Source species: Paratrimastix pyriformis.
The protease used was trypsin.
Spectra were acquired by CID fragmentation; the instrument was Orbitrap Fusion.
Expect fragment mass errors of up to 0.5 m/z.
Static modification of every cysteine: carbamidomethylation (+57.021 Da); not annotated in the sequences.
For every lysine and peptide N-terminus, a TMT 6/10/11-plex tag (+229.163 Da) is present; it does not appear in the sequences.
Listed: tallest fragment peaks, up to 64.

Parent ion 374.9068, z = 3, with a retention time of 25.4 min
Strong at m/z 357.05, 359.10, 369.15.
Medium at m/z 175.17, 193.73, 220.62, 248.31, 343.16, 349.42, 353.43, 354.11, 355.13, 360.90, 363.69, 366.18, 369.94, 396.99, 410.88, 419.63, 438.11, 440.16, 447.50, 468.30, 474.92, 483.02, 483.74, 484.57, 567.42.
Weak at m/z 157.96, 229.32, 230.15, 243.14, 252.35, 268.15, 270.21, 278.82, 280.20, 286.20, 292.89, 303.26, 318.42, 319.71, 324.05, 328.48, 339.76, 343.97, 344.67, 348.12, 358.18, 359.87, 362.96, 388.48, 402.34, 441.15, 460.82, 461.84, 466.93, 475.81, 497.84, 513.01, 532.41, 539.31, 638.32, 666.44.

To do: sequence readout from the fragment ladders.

With m/z 374.9068 and charge 3+, the precursor has a neutral mass of 1121.699 Da.

y ladder from the C-terminus, baseline water + proton = 19.018:
y1 175.17: +156.15 = R
y2 303.26: +128.09 = Q
y3 440.16: +136.90 = H
y4 539.31: +99.15 = V
y5 638.32: +99.01 = V
The last y ion falls 484.39 short of MH+, which corresponds to a gap that fits R + V, after taking off the terminal +229.16 (order open)

Result: <gap 484.39>VVHQR, incomplete where a mass is shown.

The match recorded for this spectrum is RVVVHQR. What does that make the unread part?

484.39 = [TMT6plex]-RV (calculated 484.332)
Its calculated mass is 1121.698 Da, and the precursor gives 1121.699.

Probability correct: 0.99
Interpreted peaks: 175.17 -> y1; 193.73 -> b1^2; 220.62 -> y3^2; 270.21 -> y4^2; 303.26 -> y2; 319.71 -> y5^2; 410.88 -> b5^2; 440.16 -> y3; 441.15 -> y3+i; 468.30 -> b2-NH3; 474.92 -> b6^2; 539.31 -> y4; 567.42 -> b3-NH3; 638.32 -> y5